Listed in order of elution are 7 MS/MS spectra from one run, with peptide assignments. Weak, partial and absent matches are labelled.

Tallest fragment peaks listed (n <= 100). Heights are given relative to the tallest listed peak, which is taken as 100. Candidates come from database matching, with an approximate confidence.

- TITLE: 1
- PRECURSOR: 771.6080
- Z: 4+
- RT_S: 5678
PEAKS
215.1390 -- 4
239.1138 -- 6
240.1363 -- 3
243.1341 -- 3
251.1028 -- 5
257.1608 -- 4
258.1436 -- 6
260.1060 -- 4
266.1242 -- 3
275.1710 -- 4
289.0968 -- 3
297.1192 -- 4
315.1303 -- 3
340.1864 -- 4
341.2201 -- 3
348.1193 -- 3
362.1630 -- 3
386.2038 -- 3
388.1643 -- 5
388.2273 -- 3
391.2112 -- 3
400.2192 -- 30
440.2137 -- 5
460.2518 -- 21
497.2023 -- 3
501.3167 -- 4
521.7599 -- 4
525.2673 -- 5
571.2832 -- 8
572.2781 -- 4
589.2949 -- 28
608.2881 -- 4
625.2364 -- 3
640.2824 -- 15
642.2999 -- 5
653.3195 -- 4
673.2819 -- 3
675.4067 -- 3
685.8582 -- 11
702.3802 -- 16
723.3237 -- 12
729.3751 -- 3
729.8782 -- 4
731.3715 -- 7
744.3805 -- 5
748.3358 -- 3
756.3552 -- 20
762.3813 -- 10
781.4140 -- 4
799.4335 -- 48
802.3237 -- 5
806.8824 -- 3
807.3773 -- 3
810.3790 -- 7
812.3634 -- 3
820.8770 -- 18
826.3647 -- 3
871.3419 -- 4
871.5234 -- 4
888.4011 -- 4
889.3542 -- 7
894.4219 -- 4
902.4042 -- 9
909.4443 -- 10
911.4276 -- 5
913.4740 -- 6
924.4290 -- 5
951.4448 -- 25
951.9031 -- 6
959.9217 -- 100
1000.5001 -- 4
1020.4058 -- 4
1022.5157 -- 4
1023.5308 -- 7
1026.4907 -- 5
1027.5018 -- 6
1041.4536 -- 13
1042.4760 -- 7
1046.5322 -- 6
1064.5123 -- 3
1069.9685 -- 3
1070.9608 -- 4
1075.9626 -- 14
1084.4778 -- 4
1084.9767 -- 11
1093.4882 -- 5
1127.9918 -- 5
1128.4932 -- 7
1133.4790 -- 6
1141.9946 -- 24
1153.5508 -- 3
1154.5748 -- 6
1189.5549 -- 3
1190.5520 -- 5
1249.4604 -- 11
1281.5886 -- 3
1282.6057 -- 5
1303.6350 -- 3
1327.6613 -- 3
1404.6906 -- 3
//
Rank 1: GAHARDDFQERIDEYDYSNPLEGQQK as its M+2 isotope [0.99]
Peak labels:
275.17: y2
460.25: y4
589.29: y5
702.38: y6
799.43: y7
400.22: y7^2
913.47: y8
1000.50: y9
1042.48: y17^2
266.12: b3
608.29: b6
723.32: b7
362.16: b7^2
642.30: b11^2
756.36: b13^2
820.88: b14^2
902.40: b15^2
959.92: b16^2
640.28: b16^3
1041.45: b17^2
1084.98: b18^2
1141.99: b19^2
257.16: y2-H2O
258.14: y2-NH3
386.20: y3-NH3
571.28: y5-H2O
781.41: y7-H2O
391.21: y7-H2O^2
812.36: b14-NH3^2
1075.96: b18-H2O^2
1133.48: b19-NH3^2
215.14: LE-CO internal
243.13: LE internal
251.10: YS internal
297.12: EGQ-H2O internal
315.13: EGQ internal
340.19: PLE internal
525.27: PLEGQ internal

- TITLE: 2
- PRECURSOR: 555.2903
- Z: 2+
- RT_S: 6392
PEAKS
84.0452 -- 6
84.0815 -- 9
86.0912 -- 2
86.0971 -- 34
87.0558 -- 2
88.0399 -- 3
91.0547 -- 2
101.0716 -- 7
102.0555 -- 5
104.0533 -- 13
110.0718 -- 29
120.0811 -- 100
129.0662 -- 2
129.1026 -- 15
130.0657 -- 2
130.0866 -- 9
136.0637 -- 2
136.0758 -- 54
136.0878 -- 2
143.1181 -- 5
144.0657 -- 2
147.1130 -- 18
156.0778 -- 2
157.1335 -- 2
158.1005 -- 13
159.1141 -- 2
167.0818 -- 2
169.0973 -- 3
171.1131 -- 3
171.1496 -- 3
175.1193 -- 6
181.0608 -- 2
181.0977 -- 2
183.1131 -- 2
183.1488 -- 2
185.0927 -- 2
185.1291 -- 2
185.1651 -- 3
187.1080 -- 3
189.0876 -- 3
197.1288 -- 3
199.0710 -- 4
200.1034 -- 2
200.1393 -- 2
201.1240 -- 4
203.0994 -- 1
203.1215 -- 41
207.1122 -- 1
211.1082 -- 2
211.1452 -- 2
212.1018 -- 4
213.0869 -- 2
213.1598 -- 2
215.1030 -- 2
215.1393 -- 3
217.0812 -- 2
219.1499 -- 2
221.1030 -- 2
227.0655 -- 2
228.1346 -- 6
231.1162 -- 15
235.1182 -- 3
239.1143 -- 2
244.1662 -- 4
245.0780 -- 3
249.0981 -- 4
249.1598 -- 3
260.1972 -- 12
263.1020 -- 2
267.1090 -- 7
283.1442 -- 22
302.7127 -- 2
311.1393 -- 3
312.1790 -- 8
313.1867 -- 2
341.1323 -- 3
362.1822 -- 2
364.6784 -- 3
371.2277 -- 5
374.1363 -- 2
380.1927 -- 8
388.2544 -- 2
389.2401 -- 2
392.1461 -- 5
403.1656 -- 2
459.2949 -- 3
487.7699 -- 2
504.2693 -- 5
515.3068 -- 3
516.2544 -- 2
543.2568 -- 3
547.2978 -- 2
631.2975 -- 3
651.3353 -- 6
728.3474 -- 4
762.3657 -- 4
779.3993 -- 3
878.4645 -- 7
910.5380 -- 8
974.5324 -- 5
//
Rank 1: MVVQFDELK as its M+1 isotope [0.99]
Peak labels:
147.11: y1
260.20: y2
389.24: y3
504.27: y4
651.34: y5
779.40: y6
878.46: y7
231.12: b2
129.10: y1-H2O
130.09: y1-NH3
371.23: y3-H2O
762.37: y6-NH3
203.12: a2
200.14: VQ-CO internal
217.08: DE-CO internal
227.07: DE-H2O internal
228.13: VQ internal
245.08: DE internal
263.10: FD internal
374.14: FDE-H2O internal
392.15: FDE internal
84.05: E-H2O immonium
84.08: K-NH3 immonium
86.10: L/I immonium
88.04: D immonium
101.07: Q immonium
102.06: E immonium
104.05: M immonium
120.08: F immonium

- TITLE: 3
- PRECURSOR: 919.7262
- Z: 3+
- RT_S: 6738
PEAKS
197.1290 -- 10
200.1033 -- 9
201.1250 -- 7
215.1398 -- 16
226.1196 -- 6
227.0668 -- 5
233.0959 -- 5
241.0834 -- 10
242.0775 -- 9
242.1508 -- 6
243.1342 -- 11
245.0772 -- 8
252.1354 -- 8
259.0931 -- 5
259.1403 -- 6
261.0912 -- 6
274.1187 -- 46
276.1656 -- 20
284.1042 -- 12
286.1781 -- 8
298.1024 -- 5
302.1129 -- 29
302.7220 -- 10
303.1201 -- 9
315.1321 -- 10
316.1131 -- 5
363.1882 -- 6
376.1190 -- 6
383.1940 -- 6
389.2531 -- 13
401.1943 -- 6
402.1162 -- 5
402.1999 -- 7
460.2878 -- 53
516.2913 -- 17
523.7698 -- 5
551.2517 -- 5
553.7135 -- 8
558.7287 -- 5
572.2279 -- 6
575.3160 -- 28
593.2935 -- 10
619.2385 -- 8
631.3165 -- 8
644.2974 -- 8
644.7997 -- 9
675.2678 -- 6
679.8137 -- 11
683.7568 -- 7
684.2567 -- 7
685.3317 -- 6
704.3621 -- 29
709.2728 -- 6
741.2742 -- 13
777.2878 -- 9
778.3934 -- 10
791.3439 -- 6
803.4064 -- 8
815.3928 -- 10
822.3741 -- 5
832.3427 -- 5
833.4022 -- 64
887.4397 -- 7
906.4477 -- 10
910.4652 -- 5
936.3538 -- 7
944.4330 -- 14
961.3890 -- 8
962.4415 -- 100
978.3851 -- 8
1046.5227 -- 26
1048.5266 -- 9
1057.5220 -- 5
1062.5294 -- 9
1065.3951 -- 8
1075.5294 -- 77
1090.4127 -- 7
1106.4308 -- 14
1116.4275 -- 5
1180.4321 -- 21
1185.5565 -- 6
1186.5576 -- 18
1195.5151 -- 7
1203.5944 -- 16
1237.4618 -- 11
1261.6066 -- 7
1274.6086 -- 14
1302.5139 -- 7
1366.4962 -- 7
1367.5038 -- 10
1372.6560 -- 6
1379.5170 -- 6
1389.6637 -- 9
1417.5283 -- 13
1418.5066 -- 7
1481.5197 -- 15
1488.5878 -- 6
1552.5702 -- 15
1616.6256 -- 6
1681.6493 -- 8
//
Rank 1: DWGGMREEEM(ox)EDAQLEEEDALTR as its M+2 isotope [0.70] or DWGGM(ox)REEEMEDAQLEEEDALTR as its M+2 isotope [0.30]
The fragments leave the site open.
Peak labels for the first candidate:
276.17: y2
389.25: y3
460.29: y4
575.32: y5
704.36: y6
833.40: y7
962.44: y8
1075.53: y9
1203.59: y10
1274.61: y11
1389.66: y12
302.11: b2
832.34: b7
961.39: b8
1090.41: b9
1237.46: b10
619.24: b10^2
1366.50: b11
683.76: b11^2
1481.52: b12
741.27: b12^2
1552.57: b13
259.14: y2-NH3
815.39: y7-H2O
944.43: y8-H2O
1057.52: y9-H2O
1185.56: y10-H2O
1186.56: y10-NH3
593.29: y10-H2O^2
284.10: b2-H2O
1302.51: b11-CH4SO
1417.53: b12-CH4SO
1616.63: b14-CH4SO
274.12: a2
197.13: LT-H2O internal
200.10: AQ internal
215.14: LT internal
227.07: ED-H2O internal
241.08: EE-H2O internal
242.15: QL internal
243.13: LE internal
245.08: ED internal
259.09: EE internal
286.18: ALT internal
298.10: EDA-H2O internal
315.13: DAQ internal
316.11: EDA internal
684.26: b11^2 iso1
1367.50: b11 iso1

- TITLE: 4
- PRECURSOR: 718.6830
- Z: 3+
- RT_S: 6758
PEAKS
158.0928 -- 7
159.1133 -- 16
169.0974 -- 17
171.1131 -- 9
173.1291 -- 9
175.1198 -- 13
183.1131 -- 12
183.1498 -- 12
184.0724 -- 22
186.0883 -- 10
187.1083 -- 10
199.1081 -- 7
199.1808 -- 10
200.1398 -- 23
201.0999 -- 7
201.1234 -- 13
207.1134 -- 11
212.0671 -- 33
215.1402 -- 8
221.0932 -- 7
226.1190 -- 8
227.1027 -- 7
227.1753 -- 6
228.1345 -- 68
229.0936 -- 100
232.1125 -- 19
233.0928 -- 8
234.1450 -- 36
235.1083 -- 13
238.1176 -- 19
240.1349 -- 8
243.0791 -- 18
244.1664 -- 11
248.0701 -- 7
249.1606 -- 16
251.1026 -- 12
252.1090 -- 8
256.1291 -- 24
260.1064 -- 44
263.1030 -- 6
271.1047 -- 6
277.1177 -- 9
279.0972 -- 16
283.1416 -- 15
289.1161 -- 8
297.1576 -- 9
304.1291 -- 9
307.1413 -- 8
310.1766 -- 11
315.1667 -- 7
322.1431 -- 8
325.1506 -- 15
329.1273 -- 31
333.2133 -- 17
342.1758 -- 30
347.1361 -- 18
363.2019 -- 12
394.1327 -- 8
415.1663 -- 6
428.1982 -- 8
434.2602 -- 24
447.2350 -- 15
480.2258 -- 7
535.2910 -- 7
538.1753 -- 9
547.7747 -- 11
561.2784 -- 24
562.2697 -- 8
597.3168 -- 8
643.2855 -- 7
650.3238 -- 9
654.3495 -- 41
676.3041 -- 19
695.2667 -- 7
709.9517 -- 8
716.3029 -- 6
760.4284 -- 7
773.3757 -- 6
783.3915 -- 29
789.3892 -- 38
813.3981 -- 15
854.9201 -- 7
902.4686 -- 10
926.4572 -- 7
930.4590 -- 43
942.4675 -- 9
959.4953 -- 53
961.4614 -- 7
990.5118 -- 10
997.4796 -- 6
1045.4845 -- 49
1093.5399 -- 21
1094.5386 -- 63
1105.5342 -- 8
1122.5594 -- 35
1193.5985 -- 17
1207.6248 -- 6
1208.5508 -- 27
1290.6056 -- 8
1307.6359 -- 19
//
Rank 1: VC(cam)SVGSGSLNAYGILDNHYK [0.99]
Peak labels:
310.18: y2
447.24: y3
561.28: y4
676.30: y5
789.39: y6
902.47: y7
959.50: y8
1122.56: y9
1193.60: y10
1307.64: y11
854.92: y16^2
260.11: b2
347.14: b3
942.47: y8-NH3
1105.53: y9-NH3
1290.61: y11-NH3
329.13: b3-H2O
428.20: b4-H2O
716.30: b8-H2O
232.11: a2
289.12: GSGS internal
297.16: SLN-H2O internal
315.17: SLN internal

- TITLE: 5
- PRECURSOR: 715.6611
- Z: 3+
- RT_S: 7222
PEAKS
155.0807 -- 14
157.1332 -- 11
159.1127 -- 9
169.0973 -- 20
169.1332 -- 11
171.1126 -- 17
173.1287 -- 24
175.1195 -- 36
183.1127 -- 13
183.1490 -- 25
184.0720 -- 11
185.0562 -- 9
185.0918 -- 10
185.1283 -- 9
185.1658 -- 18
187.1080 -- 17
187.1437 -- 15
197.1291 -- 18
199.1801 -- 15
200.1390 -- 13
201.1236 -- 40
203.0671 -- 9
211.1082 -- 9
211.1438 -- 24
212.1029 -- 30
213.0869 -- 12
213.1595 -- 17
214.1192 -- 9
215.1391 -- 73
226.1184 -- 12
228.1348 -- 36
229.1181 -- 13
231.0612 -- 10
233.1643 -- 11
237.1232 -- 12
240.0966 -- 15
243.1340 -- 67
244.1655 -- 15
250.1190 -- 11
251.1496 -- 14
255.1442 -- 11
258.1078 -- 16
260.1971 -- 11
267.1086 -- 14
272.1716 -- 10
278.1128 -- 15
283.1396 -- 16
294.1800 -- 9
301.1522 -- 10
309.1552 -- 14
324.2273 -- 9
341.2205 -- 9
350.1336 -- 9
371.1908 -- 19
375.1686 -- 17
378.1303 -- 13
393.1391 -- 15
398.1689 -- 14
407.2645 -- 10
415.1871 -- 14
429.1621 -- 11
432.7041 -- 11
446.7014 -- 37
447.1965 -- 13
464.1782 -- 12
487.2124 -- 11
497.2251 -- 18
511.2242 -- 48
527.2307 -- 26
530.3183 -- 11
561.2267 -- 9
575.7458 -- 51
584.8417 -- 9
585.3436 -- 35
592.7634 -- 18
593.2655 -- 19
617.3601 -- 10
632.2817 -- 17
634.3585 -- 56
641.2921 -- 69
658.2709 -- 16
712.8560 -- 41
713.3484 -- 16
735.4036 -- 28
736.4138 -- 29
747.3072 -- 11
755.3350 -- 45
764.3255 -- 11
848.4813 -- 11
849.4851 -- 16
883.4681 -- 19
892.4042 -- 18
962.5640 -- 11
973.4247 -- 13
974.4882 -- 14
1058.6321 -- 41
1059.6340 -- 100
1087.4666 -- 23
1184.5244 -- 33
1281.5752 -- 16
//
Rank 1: GGSVNYDAVPPGGPSFDHEEL as its M+1 isotope [0.90]
Peak labels:
973.42: y8
487.21: y8^2
1087.47: y10
1184.52: y11
592.76: y11^2
1281.58: y12
641.29: y12^2
301.15: b4
415.19: b5
764.33: b8
243.13: y2-H2O
632.28: y12-H2O^2
184.07: b3-H2O
283.14: b4-H2O
398.17: b5-NH3
561.23: b6-NH3
593.27: y11^2 iso1

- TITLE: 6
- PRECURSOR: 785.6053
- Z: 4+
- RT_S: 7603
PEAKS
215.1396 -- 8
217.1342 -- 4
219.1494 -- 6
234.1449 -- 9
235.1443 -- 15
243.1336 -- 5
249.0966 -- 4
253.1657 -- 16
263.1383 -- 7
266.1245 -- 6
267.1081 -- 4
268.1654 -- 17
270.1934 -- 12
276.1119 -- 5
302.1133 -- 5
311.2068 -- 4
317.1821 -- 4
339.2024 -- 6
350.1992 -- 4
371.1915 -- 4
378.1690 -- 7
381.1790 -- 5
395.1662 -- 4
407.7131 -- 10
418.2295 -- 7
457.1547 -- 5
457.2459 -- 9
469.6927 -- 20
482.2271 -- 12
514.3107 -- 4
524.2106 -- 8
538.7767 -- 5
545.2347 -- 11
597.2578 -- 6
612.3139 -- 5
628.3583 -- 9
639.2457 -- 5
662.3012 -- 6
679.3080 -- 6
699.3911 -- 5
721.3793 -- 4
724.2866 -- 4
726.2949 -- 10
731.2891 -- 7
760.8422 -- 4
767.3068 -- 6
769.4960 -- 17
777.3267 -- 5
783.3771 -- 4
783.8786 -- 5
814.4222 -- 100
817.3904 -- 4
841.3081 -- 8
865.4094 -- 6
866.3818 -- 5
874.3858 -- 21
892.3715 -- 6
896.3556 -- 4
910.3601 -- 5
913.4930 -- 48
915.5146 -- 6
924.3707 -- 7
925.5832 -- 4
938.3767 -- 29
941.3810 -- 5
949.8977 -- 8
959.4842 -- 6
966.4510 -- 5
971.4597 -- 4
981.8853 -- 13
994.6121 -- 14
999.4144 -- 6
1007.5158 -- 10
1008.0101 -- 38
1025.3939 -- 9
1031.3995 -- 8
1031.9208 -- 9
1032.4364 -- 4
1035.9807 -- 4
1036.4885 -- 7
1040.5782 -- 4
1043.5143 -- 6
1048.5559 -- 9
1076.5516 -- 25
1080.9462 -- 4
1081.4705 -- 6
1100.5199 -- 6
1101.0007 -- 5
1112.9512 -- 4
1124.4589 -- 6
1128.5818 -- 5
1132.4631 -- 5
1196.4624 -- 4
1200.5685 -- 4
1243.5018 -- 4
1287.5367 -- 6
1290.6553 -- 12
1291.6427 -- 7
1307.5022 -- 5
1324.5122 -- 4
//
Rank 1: IRPFNADVYVDWAEHQEEPDEDTM(ox)SK as its M+2 isotope [0.99]
Peak labels:
234.14: y2
381.18: y3
482.23: y4
597.26: y5
726.29: y6
841.31: y7
938.38: y8
469.69: y8^2
1196.46: y10
1324.51: y11
731.29: y12^2
924.37: y15^2
981.89: y16^2
1112.95: y18^2
270.19: b2
514.31: b4
628.36: b5
699.39: b6
350.20: b6^2
814.42: b7
407.71: b7^2
913.49: b8
457.25: b8^2
1076.55: b9
538.78: b9^2
1290.66: b11
971.46: b16^2
1035.98: b17^2
1100.52: b18^2
317.18: y3-CH4SO
418.23: y4-CH4SO
662.30: y6-CH4SO
777.33: y7-CH4SO
1132.46: y10-CH4SO
1307.50: y11-NH3
892.37: y15-CH4SO^2
1080.95: y18-CH4SO^2
253.17: b2-NH3
1048.56: a9
235.14: VY-CO internal
249.10: EH-H2O internal
263.14: VY internal
266.12: HQ internal
267.11: EH internal
302.11: DW internal
395.17: EHQ internal
457.15: PDED internal
524.21: EHQE internal
545.23: PFNAD internal
1036.49: b17^2 iso1

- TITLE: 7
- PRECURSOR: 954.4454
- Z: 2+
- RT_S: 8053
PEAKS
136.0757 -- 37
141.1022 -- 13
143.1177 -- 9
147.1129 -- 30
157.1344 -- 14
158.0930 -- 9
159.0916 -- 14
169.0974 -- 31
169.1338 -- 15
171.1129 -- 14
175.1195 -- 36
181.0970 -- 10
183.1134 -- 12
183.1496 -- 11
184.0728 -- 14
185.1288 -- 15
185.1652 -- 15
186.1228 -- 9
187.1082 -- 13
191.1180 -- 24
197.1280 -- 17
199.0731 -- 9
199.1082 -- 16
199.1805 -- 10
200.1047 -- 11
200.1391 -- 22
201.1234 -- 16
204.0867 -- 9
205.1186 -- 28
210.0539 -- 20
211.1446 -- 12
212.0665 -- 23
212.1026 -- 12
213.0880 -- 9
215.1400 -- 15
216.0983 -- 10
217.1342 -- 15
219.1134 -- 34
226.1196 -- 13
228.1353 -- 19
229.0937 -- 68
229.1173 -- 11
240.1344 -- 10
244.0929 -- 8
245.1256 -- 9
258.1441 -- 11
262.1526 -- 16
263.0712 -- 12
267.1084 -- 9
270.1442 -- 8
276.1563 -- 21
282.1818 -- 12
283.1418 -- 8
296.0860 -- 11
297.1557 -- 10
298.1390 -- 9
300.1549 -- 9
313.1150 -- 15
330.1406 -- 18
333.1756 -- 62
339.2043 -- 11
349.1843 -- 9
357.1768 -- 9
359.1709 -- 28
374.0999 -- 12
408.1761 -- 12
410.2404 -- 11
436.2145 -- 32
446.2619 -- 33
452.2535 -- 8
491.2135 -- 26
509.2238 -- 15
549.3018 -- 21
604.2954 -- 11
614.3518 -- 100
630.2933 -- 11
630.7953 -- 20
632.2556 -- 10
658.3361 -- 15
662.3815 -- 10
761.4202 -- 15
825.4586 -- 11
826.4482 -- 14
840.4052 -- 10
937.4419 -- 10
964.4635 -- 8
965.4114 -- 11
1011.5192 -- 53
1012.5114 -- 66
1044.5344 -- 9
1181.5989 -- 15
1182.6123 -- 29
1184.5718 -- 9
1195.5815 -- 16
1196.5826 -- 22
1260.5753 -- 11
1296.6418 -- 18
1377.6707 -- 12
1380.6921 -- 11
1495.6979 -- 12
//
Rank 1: FAEDM(ox)DGIGEYLLSSSR as its M+2 isotope [0.90]
Peak labels:
175.12: y1
262.15: y2
349.18: y3
436.21: y4
549.30: y5
662.38: y6
825.46: y7
1011.52: y9
1181.60: y11
1296.64: y12
219.11: b2
158.09: y1-NH3
245.13: y2-NH3
330.14: b3-H2O
191.12: a2
136.08: Y immonium
1182.61: y11 iso1

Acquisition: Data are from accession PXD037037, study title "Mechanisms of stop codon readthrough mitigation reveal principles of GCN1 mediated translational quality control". Organisms in this study: Caenorhabditis elegans and Homo sapiens. Proteins were cut into peptides with trypsin. The instrument in this experiment was Q Exactive HF; ions were fragmented by HCD.